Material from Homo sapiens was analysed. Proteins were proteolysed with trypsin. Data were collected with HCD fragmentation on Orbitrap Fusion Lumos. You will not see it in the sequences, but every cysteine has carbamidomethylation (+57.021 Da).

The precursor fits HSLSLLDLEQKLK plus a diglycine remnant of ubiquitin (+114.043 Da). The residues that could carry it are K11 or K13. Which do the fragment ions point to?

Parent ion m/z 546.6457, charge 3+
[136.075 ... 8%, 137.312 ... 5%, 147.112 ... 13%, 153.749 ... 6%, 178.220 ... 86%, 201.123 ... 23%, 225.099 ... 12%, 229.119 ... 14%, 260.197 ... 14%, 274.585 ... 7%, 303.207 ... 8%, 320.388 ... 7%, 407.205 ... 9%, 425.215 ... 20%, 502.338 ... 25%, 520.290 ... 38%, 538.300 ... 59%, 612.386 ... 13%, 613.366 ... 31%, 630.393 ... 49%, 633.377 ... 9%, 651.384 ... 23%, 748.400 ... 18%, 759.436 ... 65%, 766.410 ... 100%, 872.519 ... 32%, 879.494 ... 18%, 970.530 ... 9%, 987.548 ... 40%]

The site that agrees with y1 at 147.112 and y2 at 260.197 is K11 and not K13. The site turns out to be K11: HSLSLLDLEQK(gg)LK.

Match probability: 0.99
Annotation: 147.112 y1, 201.123 int. SL, 225.099 b2, 229.119 int. LD, 260.197 y2, 407.205 b4-H2O, 425.215 b4, 502.338 y3, 520.290 b5-H2O, 538.300 b5, 612.386 y4-H2O, 613.366 y4-NH3, 630.393 y4, 633.377 b6-H2O, 651.384 b6, 748.400 b7-H2O, 759.436 y5, 766.410 b7, 872.519 y6, 879.494 b8, 970.530 y7-NH3, 987.548 y7